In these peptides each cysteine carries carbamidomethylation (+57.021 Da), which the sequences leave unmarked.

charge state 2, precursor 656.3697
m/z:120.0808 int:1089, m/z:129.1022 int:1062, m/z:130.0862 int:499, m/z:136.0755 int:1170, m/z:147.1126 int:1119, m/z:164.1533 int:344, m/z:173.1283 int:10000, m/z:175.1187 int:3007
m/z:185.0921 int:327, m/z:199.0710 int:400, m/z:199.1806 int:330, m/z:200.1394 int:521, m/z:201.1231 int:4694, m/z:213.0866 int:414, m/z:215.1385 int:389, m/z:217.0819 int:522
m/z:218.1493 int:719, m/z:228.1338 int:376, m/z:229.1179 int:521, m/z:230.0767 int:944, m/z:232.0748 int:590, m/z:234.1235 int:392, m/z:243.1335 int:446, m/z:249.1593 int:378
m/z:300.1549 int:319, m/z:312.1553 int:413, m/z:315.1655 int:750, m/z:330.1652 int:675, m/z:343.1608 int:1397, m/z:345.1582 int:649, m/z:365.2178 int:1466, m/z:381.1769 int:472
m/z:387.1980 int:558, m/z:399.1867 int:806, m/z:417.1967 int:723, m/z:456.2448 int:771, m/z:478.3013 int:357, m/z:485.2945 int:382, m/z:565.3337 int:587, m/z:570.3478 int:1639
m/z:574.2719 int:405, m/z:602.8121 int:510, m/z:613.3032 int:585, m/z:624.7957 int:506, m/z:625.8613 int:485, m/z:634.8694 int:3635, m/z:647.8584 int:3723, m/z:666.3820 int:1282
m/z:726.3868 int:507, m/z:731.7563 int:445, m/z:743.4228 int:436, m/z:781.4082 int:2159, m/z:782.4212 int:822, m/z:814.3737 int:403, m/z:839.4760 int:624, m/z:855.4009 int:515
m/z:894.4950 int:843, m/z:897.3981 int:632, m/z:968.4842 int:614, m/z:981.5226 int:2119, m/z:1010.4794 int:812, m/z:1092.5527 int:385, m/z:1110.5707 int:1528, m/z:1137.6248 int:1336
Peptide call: [+43.0058]-EGLLLLSRPDR, probability 0.90
Mods: carbamylation on the N-terminus
Elemental formula: C56H98N18O18
Calculated mass: 1310.7306 Da
Precursor mass error: -4.4 ppm
Cleavages seen: 6 of 10
Source protein: Inter-alpha-trypsin inhibitor heavy chain H4 (ITIH4, Q3T052)
Location: 818-828
Organism: Bos taurus
Residues whose order the peaks leave open: L5-R8, P9-D10
Annotation: parent-NH3(2+) (647.86), y1 (175.12), y10(2+) (570.35), b3 (343.16), b10 (1137.62), b2 (230.08), b4 (456.24), a3 (315.17), y7-NH3 (839.48), y5-NH3 (613.30), y3 (387.20), y6-NH3 (726.39), y8(2+) (485.29)

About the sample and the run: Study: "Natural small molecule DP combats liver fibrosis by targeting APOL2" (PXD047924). The sample under study is from Homo sapiens. Experimental condition: strain: LX-2; material: hepatic stellate cells (live-cell labeling); comparison: 20 µM DP-PT probe versus 20 µM DP-PT probe plus 100 µM DP. Enzymatic digestion was performed using trypsin. Instrument and fragmentation method: Q Exactive, HCD.